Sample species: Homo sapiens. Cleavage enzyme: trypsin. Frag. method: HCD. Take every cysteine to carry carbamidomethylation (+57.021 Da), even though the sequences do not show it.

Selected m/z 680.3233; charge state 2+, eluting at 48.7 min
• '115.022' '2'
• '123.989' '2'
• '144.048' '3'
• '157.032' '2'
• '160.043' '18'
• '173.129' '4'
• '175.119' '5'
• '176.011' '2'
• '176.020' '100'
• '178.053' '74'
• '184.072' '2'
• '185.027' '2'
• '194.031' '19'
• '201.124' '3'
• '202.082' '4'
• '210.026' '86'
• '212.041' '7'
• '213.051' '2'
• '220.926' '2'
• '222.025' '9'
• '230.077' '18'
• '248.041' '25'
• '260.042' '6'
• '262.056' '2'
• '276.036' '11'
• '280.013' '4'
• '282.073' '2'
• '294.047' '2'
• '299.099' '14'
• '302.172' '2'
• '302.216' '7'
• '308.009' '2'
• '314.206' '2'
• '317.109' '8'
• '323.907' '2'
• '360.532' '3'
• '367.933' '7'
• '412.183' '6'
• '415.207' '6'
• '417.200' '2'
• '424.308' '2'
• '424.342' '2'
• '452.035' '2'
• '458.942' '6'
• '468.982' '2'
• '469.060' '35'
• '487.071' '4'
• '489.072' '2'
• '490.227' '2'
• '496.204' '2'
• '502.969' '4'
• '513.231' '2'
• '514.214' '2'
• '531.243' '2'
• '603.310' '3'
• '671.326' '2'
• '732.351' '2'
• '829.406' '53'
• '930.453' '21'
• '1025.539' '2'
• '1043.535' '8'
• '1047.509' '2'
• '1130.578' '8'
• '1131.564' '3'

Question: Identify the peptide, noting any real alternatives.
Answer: NDSLTPEIEADR, probability 0.99

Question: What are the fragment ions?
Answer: y1 +R (175.119) | y4 +EAD (490.227) | y5 +I (603.310) | y6 +E (732.351) | y7 +P (829.406) | y7^2 (415.207) | y8 +T (930.453) | y9 +L (1043.535) | y10 +S (1130.578) | b2 +ND (230.077) | b3 +S (317.109) | b5 +LT (531.243) | b2-NH3 (213.051) | b3-H2O (299.099) | b4-H2O (412.183) | b5-H2O (513.231) | b5-NH3 (514.214) | a2 (202.082) | internal SLT (302.172) | internal DSLT (417.200)

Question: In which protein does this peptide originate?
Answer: Dachshund homolog 1 (DACH1, Q9UI36), residues 723 to 734.

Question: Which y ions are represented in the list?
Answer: y1, y4, y5, y6, y7, y8, y9 and y10.

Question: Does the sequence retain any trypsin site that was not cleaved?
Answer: Zero.